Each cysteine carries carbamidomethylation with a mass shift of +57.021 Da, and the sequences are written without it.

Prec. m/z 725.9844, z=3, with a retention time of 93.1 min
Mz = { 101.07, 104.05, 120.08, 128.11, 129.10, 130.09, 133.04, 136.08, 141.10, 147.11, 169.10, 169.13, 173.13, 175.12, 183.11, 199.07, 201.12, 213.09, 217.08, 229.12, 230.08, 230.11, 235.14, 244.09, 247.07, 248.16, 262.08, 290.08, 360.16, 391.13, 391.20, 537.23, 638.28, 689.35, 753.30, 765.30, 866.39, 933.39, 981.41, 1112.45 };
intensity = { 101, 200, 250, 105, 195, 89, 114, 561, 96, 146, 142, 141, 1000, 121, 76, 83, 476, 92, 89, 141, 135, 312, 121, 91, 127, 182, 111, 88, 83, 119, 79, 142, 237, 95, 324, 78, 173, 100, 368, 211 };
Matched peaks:
104.05 → imm(M)
129.10 → y(1)-H2O
130.09 → y(1)-NH3
133.04 → imm(C(cam))
136.08 → imm(Y)
147.11 → y(1)
173.13 → a(2)
183.11 → b(2)-H2O
199.07 → int(DT-H2O)
201.12 → b(2)
217.08 → int(DT)
229.12 → int(DL)
230.08 → int(ND)
247.07 → int(MD)
248.16 → y(2)
262.08 → int(TC)
290.08 → int(CE)
360.16 → int(LMD)
391.13 → int(TCE)
537.23 → y(4)
638.28 → y(5)
753.30 → y(6)
765.30 → b(7)
866.39 → y(7)
933.39 → b(9)-H2O
981.41 → y(8)
1112.45 → y(9)
Putative IDs: {"SINDDGYVSLMDLDTCETK": "almost certain, 99%"}
Modified residues: only the fixed ones
Cleavages seen: 10 of 18
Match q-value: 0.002
Measured neutral mass: 2174.931 Da
Termini: one end was not made by the enzyme
Order not shown by the fragments: S1-I2, N3-Y7, V8-L10, C16-E17

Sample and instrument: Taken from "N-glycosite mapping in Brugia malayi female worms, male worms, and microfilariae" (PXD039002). Sample origin: Brugia malayi. Recorded for this sample: material: microfilariae; time: microfilariae; treatment: PNGase F deglycosylation in 18O water; extract: total tryptic peptides (no enrichment). The digesting enzyme was trypsin. Precursors were fragmented using HCD; instrument: Q Exactive.